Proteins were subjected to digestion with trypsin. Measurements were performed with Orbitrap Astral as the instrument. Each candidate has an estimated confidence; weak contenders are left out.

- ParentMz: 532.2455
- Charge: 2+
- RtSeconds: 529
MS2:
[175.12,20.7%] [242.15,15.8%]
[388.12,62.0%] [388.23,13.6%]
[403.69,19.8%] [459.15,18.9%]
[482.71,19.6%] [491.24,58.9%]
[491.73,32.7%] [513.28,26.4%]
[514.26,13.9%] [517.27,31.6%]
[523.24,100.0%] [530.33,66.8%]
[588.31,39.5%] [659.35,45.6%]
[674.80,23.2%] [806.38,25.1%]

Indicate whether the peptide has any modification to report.
Yes, it has oxidation on M3.

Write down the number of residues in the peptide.
9 residues.

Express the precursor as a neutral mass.
Multiplying (m/z − 1.00728) by 2 gives a neutral mass of 1062.476 Da.

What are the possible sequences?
{"QEM(ox)AAENVR": "99%"}

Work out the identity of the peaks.
y1 = 175.12, b3-NH3 = 388.12, y3 = 388.23, y7^2+ = 403.69, b4-NH3 = 459.15, y4 = 517.27, precursor-H2O^2+ = 523.24, y5 = 588.31, y6 = 659.35, y7 = 806.38

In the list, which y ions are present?
y1, y3, y4, y5, y6 and y7.

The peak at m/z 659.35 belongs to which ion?
The ion at m/z 659.35 is y6, corresponding to the last 6 residues (AAENVR), charge 1+.

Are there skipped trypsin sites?
None present.